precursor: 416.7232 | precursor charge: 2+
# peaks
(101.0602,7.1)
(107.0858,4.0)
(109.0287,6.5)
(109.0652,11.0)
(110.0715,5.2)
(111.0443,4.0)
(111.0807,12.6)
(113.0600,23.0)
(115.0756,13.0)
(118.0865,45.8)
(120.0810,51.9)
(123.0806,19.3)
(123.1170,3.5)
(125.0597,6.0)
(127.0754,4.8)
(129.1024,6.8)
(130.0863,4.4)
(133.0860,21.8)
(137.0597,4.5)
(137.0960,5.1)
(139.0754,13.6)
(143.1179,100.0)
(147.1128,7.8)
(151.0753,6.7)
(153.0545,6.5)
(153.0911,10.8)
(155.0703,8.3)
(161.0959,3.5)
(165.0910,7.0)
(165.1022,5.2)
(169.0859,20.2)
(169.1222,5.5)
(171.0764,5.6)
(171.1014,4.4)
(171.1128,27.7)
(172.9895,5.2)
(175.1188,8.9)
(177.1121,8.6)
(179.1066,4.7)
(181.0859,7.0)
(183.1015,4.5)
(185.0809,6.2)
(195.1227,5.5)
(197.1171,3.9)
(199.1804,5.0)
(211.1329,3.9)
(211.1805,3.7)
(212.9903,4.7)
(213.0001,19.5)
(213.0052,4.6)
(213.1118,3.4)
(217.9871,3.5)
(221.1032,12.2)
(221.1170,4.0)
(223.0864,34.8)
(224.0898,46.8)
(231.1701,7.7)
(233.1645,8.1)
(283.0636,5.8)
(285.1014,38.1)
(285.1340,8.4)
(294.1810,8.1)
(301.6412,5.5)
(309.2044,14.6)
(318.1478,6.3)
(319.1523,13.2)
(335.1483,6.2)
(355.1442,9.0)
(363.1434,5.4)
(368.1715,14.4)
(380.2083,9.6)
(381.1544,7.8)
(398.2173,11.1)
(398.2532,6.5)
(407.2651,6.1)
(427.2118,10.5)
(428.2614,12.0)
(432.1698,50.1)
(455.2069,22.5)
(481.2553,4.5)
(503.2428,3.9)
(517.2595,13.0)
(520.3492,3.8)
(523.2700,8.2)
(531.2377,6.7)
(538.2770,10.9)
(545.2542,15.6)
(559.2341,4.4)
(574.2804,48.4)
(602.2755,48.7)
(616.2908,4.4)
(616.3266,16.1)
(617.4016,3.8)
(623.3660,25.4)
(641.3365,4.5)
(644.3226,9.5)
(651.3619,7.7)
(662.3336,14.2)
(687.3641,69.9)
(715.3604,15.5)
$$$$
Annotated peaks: 118.0865 (y1 +V) | 231.1701 (y2 +L) | 662.3336 (y5 +M[Oxidation]HF) | 171.1128 (b2 +AV) | 318.1478 (b3 +M[Oxidation]) | 455.2069 (b4 +H) | 602.2755 (b5 +F) | 301.6412 (b5++) | 715.3604 (b6 +L) | 538.2770 (b5-CH4SO) | 651.3619 (b6-CH4SO) | 143.1179 (a2) | 427.2118 (a4) | 574.2804 (a5) | 687.3641 (a6) | 398.2173 (internal HFL) | 432.1698 (internal M[Oxidation]HF) | 531.2377 (internal VM[Oxidation]HF) | 545.2542 (internal M[Oxidation]HFL) | 110.0715 (immonium H) | 120.0810 (immonium F)
Putative IDs: {"AVM[Oxidation]HFLV": "95%"}
Formula: C39H61N9O9S
Calculated mass: 831.4313 Da
Mass error: +0.7 ppm
Backbone bonds with an ion: 5 of 6
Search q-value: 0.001
Precursor neutral mass: 831.432 Da
Residues whose order the peaks leave open: A1-V2

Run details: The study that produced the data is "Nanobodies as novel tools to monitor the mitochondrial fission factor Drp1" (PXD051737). Sample origin: Homo sapiens. Sample details: strain: U2OS; material: cell lysate pull-down (bound fraction); extract: nanotrap immunoprecipitation. Proteolysis was carried out with trypsin. The instrument used was Q Exactive HF. Fragment peaks have been charge-reduced to 1+ wherever their charge could be determined.